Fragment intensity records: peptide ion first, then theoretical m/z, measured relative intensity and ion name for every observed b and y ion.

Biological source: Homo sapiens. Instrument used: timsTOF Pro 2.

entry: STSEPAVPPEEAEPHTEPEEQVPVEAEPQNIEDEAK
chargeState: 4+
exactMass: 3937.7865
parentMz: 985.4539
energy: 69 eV
data:
- [189.087, 14, "b2"]
- [218.150, 20, "y2"]
- [276.119, 14, "b3"]
- [296.135, 19, "y5^2"]
- [347.193, 21, "y3"]
- [405.162, 14, "b4"]
- [462.219, 21, "y4"]
- [502.214, 14, "b5"]
- [522.254, 65, "y9^2"]
- [573.251, 61, "b6"]
- [586.775, 14, "y10^2"]
- [591.262, 19, "y5"]
- [622.294, 12, "y11^2"]
- [672.320, 69, "b7"]
- [686.815, 6, "y12^2"]
- [704.346, 14, "y6"]
- [769.373, 11, "b8"]
- [784.876, 55, "y14^2"]
- [818.389, 19, "y7"]
- [830.378, 5, "b16^2"]
- [834.410, 14, "y15^2"]
- [898.439, 11, "y16^2"]
- [946.448, 9, "y8"]
- [962.960, 13, "y17^2"]
- [995.468, 6, "b10"]
- [1007.947, 18, "b19^2"]
- [1027.482, 5, "y18^2"]
- [1043.500, 100, "y9"]
- [1072.469, 14, "b20^2"]
- [1124.511, 8, "b11"]
- [1136.498, 12, "b21^2"]
- [1172.543, 27, "y10"]
- [1186.032, 28, "b22^2"]
- [1243.580, 12, "y11"]
- [1348.614, 10, "b25^2"]
- [1372.623, 9, "y12"]
- [1372.630, 12, "y24^2"]
- [1384.133, 11, "b26^2"]
- [1448.654, 16, "b27^2"]
- [1471.691, 9, "y13"]
- [1472.670, 9, "y26^2"]
- [1568.744, 55, "y14"]
- [1634.244, 15, "y29^2"]
- [1674.773, 13, "b31^2"]
- [1788.792, 8, "b17"]
- [1795.871, 5, "y16"]
- [1896.848, 2, "b35^2"]

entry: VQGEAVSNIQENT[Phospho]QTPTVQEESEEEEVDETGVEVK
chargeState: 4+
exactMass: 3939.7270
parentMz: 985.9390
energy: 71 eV
data:
- [228.134, 18, "b2"]
- [246.181, 61, "y2"]
- [285.156, 42, "b3"]
- [375.224, 50, "y3"]
- [381.206, 12, "y7^2"]
- [414.198, 53, "b4"]
- [474.292, 36, "y4"]
- [485.235, 50, "b5"]
- [488.253, 9, "y9^2"]
- [531.314, 65, "y5"]
- [584.304, 49, "b6"]
- [617.296, 11, "y11^2"]
- [632.361, 59, "y6"]
- [671.336, 28, "b7"]
- [746.339, 9, "y13^2"]
- [761.404, 39, "y7"]
- [785.379, 26, "b8"]
- [854.376, 10, "y15^2"]
- [876.431, 100, "y8"]
- [898.463, 51, "b9"]
- [975.499, 60, "y9"]
- [1026.521, 16, "b10"]
- [1032.461, 2, "y18^2"]
- [1104.542, 59, "y10"]
- [1131.511, 4, "y20^2"]
- [1155.564, 20, "b11"]
- [1233.584, 15, "y11"]
- [1269.607, 2, "b12"]
- [1336.571, 7, "y23^2"]
- [1362.627, 13, "y12"]
- [1450.621, 10, "b13"]
- [1491.670, 8, "y13"]
- [1578.680, 10, "b14"]
- [1679.727, 3, "b15"]
- [1836.787, 7, "y16"]

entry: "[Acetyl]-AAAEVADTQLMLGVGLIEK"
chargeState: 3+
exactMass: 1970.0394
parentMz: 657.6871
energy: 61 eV
data:
- [185.092, 100, "b2"]
- [256.129, 39, "b3"]
- [276.155, 93, "y2"]
- [280.176, 32, "y5^2"]
- [358.221, 53, "y7^2"]
- [385.172, 66, "b4"]
- [389.239, 57, "y3"]
- [484.240, 49, "b5"]
- [559.345, 50, "y5"]
- [658.413, 33, "y6"]
- [670.304, 40, "b7"]
- [715.435, 61, "y7"]
- [771.352, 29, "b8"]
- [828.519, 39, "y8"]
- [959.559, 50, "y9"]
- [1012.495, 14, "b10"]
- [1072.643, 63, "y10"]
- [1200.702, 30, "y11"]

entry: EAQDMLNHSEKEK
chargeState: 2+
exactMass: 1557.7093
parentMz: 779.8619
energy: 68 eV
data:
- [276.155, 57, "y2"]
- [404.250, 76, "y3"]
- [444.173, 74, "b4"]
- [620.325, 100, "y5"]
- [688.297, 58, "b6"]
- [757.384, 67, "y6"]
- [802.340, 88, "b7"]
- [871.427, 69, "y7"]
- [984.511, 79, "y8"]
- [1230.578, 12, "y10"]

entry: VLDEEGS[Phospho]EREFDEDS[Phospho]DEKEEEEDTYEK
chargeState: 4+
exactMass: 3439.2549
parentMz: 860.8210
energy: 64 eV
data:
- [213.160, 66, "b2"]
- [220.113, 25, "y3^2"]
- [276.155, 96, "y2"]
- [328.187, 52, "b3"]
- [439.219, 61, "y3"]
- [457.229, 39, "b4"]
- [540.266, 56, "y4"]
- [643.293, 33, "b6"]
- [650.283, 100, "y10^2"]
- [655.293, 44, "y5"]
- [714.804, 55, "y11^2"]
- [743.790, 34, "b12^2"]
- [772.318, 39, "y12^2"]
- [784.336, 64, "y6"]
- [913.379, 53, "y7"]
- [977.852, 45, "y15^2"]
- [1042.421, 26, "y8"]
- [1071.359, 41, "b17^2"]
- [1171.464, 51, "y9"]
- [1299.559, 23, "y10"]
- [1428.601, 21, "y11"]
- [1486.573, 20, "b12"]
- [1492.524, 15, "y23^2"]
- [1501.529, 34, "b24^2"]

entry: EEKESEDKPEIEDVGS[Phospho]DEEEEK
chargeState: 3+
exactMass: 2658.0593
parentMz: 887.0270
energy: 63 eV
data:
- [259.092, 92, "b2"]
- [276.155, 32, "y2"]
- [302.135, 8, "b5^2"]
- [387.187, 95, "b3"]
- [405.198, 54, "y3"]
- [516.230, 80, "b4"]
- [534.241, 80, "y4"]
- [551.203, 36, "y9^2"]
- [601.265, 49, "b10^2"]
- [603.262, 37, "b5"]
- [663.283, 59, "y5"]
- [722.328, 68, "b12^2"]
- [732.305, 48, "b6"]
- [778.310, 29, "y6"]
- [779.841, 44, "b13^2"]
- [829.376, 39, "b14^2"]
- [842.827, 100, "y14^2"]
- [847.332, 51, "b7"]
- [857.886, 31, "b15^2"]
- [906.875, 31, "y15^2"]
- [941.385, 53, "b16^2"]
- [945.308, 8, "y7"]
- [964.388, 35, "y16^2"]
- [975.427, 39, "b8"]
- [1002.330, 48, "y8"]
- [1063.420, 7, "b18^2"]
- [1072.426, 50, "y18^2"]
- [1101.398, 22, "y9"]
- [1127.942, 65, "b19^2"]
- [1136.947, 38, "y19^2"]
- [1192.463, 29, "b20^2"]
- [1200.994, 41, "y20^2"]
- [1201.522, 37, "b10"]
- [1216.425, 24, "y10"]
- [1265.516, 33, "y21^2"]
- [1314.606, 29, "b11"]
- [1345.468, 14, "y11"]
- [1458.552, 17, "y12"]
- [1558.676, 34, "b13"]
- [1587.595, 29, "y13"]
- [1684.647, 19, "y14"]

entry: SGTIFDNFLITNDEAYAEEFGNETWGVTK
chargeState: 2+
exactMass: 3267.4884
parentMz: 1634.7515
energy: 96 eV
data:
- [404.250, 57, "y4"]
- [590.330, 98, "y5"]
- [621.288, 100, "b6"]
- [991.484, 89, "y9"]
- [1267.595, 19, "y11"]
- [1638.765, 43, "b15"]

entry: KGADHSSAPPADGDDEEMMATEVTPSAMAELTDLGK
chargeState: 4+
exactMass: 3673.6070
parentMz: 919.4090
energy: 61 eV
data:
- [317.218, 78, "y3"]
- [372.188, 73, "b4"]
- [377.678, 55, "b8^2"]
- [426.204, 84, "b9^2"]
- [432.245, 7, "y4"]
- [509.247, 36, "b5"]
- [510.249, 77, "b11^2"]
- [533.293, 48, "y5"]
- [567.762, 62, "b12^2"]
- [596.279, 18, "b6"]
- [616.813, 50, "y12^2"]
- [646.377, 62, "y6"]
- [683.311, 7, "b7"]
- [711.300, 44, "b15^2"]
- [754.348, 100, "b8"]
- [775.420, 34, "y7"]
- [775.821, 58, "b16^2"]
- [831.916, 54, "y16^2"]
- [840.343, 57, "b17^2"]
- [846.457, 47, "y8"]
- [851.401, 50, "b9"]
- [905.863, 74, "b18^2"]
- [971.383, 58, "b19^2"]
- [977.497, 36, "y9"]
- [1006.902, 45, "b20^2"]
- [1019.490, 10, "b11"]
- [1048.534, 72, "y10"]
- [1057.426, 8, "b21^2"]
- [1121.947, 78, "b22^2"]
- [1134.517, 58, "b12"]
- [1135.566, 36, "y11"]
- [1171.481, 18, "b23^2"]
- [1191.539, 20, "b13"]
- [1222.005, 38, "b24^2"]
- [1232.619, 30, "y12"]
- [1333.667, 25, "y13"]
- [1432.735, 36, "y14"]
- [1540.175, 10, "y30^2"]
- [1583.691, 46, "y31^2"]
- [1679.678, 10, "b17"]
- [1941.759, 18, "b19"]